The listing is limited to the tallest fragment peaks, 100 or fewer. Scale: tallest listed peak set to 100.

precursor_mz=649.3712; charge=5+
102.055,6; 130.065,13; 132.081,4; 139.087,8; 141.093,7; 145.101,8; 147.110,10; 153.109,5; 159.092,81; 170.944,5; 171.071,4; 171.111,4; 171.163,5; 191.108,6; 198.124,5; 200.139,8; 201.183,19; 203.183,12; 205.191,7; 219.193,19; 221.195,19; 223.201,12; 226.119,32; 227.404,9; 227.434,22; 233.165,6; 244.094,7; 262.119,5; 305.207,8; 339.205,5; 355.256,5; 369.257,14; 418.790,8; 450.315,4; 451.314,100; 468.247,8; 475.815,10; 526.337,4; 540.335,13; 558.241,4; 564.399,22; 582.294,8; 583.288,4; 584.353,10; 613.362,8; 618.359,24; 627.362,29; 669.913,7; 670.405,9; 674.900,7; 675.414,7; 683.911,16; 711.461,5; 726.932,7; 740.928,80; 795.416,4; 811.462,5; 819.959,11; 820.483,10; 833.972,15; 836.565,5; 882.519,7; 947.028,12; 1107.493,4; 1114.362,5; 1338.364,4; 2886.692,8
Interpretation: [iTRAQ8plex]-K[iTRAQ8plex]VNESSLNWPQLENIGNFIK[iTRAQ8plex], probability 99%
Modifications: an iTRAQ 8-plex tag on the N-terminus, an iTRAQ 8-plex tag on K1 and an iTRAQ 8-plex tag on K20
Formula: C126[13C]21H236N37[15N]3O41
Calculated monoisotopic mass: 3241.8227 Da
Explained intensity: 53%
Backbone bonds with an ion: 12 of 19
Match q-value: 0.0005
Precursor neutral mass: 3241.820 Da
What each peak is:
- 102.055: imm. E
- 159.092: imm. W
- 171.111: int(IG)
- 262.119: int(NF)
- 305.207: whole tag
- 369.257: b1²⁺
- 418.790: b2²⁺
- 451.314: y1
- 475.815: b3²⁺
- 540.335: b4²⁺
- 564.399: y2
- 618.359: b6-H2O²⁺
- 627.362: b6²⁺
- 674.900: b7-H2O²⁺
- 683.911: b7²⁺
- 711.461: y3
- 740.928: b8²⁺
- 833.972: b9²⁺
- 836.565: b2
- 882.519: y5

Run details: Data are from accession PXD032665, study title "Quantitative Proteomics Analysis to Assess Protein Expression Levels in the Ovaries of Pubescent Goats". The sample comes from Capra hircus. The protease here was trypsin. Instrument | Q Exactive HF.